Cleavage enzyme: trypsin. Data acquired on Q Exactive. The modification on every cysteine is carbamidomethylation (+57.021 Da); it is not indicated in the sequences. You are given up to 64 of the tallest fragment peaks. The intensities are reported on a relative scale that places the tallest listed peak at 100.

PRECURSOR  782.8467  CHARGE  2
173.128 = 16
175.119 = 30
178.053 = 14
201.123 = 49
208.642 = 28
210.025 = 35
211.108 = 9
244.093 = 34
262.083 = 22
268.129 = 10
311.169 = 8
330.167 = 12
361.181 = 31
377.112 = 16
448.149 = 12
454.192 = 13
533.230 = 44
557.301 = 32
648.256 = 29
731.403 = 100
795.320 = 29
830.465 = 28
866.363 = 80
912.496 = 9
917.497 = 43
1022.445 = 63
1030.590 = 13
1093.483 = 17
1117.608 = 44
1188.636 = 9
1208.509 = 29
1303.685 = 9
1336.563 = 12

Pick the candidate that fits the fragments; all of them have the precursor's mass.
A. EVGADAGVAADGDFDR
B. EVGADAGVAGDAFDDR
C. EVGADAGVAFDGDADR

Choose C, EVGADAGVAFDGDADR. How many b and y ions does each candidate match? 7 for A, 7 for B and 10 for C.

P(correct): 0.99
Peak identities: 175.119 y1, 201.123 a2, 211.108 b2-H2O, 244.093 internal GAD, 268.129 b3-H2O, 361.181 y3, 454.192 b5-H2O, 533.230 y5, 648.256 y6, 795.320 y7, 866.363 y8, 1022.445 y10, 1093.483 y11, 1208.509 y12, 1336.563 y14